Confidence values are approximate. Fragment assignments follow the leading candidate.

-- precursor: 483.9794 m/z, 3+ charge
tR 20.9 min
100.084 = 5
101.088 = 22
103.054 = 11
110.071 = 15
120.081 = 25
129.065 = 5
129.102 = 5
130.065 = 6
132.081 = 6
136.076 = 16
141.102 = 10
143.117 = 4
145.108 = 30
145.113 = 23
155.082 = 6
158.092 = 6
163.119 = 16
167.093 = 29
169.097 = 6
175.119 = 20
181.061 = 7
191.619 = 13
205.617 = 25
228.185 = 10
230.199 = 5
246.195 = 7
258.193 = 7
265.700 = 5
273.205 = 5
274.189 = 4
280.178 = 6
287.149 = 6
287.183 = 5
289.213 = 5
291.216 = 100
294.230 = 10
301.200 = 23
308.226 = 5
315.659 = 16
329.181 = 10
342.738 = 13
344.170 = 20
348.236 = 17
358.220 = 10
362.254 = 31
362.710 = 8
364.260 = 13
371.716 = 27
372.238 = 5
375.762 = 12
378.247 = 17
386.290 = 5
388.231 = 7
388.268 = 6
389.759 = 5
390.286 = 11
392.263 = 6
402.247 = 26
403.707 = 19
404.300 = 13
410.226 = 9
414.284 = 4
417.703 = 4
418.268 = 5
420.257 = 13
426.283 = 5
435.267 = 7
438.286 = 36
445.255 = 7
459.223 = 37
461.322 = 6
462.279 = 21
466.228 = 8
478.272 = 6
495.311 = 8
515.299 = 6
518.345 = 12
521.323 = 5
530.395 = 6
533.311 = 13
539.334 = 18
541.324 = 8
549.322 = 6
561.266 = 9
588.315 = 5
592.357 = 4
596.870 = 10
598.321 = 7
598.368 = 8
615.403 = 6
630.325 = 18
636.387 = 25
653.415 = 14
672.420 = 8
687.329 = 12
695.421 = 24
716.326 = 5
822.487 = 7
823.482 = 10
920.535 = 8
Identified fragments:
Y immonium: 136.076
y1-H2O: 273.205
y1-NH3: 274.189
y1: 291.216
b3++: 308.226
y2: 362.254
b4++: 389.759
b5++: 418.268
y3: 461.322
b7++: 495.311
y4: 518.345
y5-NH3: 598.368
y5: 615.403
y6: 672.420
ID: (itraq4)-VK(itraq4)VYGPGVAK(itraq4) [99%]
Modifications: an iTRAQ 4-plex tag on the N-terminus, an iTRAQ 4-plex tag on K2 and an iTRAQ 4-plex tag on K10
Molecular formula: C60[13C]9H116N15[15N]3O15
Calculated mass: 1448.9081 Da
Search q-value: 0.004
From protein: Filamin-A (FLNA, P21333)
Position in protein: 772-781
Precursor neutral mass: 1448.916 Da
Residues whose order the peaks leave open: V1-V3

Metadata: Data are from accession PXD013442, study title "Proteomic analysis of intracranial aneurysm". Organism: Homo sapiens. The sample: material: brain vessel tissue; groups in itraq mix: control and three intracranial aneurysm subgroups (pooled). The enzyme used for digestion was trypsin. MS/MS on LTQ Orbitrap, fragmentation by HCD.